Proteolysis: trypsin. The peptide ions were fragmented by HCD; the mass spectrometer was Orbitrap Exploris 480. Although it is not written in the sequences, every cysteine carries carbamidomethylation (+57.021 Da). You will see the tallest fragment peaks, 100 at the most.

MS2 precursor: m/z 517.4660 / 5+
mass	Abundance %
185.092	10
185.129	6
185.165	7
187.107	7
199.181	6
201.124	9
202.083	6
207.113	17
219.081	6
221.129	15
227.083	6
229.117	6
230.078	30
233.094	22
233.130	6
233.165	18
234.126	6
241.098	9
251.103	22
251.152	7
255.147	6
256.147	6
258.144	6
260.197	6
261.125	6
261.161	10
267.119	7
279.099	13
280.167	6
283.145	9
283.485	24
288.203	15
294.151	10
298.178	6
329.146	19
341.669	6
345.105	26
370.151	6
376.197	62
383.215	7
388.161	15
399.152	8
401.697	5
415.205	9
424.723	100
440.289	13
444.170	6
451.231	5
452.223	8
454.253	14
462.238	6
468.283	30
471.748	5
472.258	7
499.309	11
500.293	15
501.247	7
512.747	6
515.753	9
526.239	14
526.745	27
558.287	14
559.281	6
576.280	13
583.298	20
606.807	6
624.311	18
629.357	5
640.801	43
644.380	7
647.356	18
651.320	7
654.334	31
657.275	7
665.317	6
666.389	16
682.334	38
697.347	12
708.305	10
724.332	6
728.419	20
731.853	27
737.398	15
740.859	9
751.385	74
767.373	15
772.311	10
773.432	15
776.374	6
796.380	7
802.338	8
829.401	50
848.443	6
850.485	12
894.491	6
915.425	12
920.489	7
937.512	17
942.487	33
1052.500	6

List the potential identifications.
1. YSHLADDLHVEISAIAPPAEAHAR - confident

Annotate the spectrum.
185.129,int(LA)
201.124,int(IS)
229.117,int(DL)
233.094,b2-H2O
251.103,b2
251.152,int(HL)
283.145,y5-H2O²⁺
283.485,y8³⁺
370.151,b3-H2O
376.197,y7²⁺
383.215,y3
388.161,b3
424.723,y8²⁺
454.253,y4
501.247,b4
526.745,b9²⁺
576.280,b10²⁺
583.298,y5
640.801,b11²⁺
654.334,y6
697.347,b12²⁺
731.853,b13-H2O²⁺
740.859,b13²⁺
751.385,y7
767.373,b14-H2O²⁺
776.374,b14²⁺
802.338,b7
848.443,y8
915.425,b8

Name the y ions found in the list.
y3, y4, y5, y6, y7 and y8.